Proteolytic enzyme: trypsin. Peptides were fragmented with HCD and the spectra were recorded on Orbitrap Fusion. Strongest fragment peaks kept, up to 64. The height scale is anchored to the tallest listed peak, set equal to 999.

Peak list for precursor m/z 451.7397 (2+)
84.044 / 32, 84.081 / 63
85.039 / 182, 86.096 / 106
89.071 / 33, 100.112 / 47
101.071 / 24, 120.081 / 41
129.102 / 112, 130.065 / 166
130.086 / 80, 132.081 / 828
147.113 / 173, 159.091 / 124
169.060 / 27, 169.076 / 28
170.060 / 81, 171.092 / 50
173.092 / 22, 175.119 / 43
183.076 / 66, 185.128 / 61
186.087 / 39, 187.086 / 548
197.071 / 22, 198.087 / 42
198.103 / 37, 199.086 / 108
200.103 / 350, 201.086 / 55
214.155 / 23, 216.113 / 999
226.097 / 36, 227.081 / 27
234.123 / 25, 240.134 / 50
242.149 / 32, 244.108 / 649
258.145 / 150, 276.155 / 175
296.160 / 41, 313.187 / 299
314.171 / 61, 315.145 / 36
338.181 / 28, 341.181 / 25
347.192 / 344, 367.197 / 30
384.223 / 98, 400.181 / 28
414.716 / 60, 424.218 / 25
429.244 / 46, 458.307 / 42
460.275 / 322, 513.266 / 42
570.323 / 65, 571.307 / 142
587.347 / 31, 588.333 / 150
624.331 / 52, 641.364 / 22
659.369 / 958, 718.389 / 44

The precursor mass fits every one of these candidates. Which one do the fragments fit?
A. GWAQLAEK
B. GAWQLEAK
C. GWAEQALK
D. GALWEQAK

Answer: A

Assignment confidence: confident, 99%
Matched peaks: y1 at 147.113, y2 at 276.155, y3 at 347.192, y4 at 460.275, y5 at 588.333, y6 at 659.369, b2 at 244.108, b3 at 315.145, y1-H2O at 129.102, y1-NH3 at 130.086, y2-H2O at 258.145, y5-H2O at 570.323, y5-NH3 at 571.307, y6-H2O at 641.364, y7-NH3++ at 414.716, b2-H2O at 226.097, a2 at 216.113, internal-AE-CO at 173.092, internal-AE-H2O at 183.076, internal-LA at 185.128, internal-AQ at 200.103, internal-AE at 201.086, internal-QL-CO at 214.155, internal-QL at 242.149, internal-LAE-H2O at 296.160, internal-AQL at 313.187, internal-LAE at 314.171, internal-AQLA at 384.223, imm E-H2O at 84.044, imm K-NH3 at 84.081, imm L/I at 86.096, imm Q at 101.071, imm W at 159.091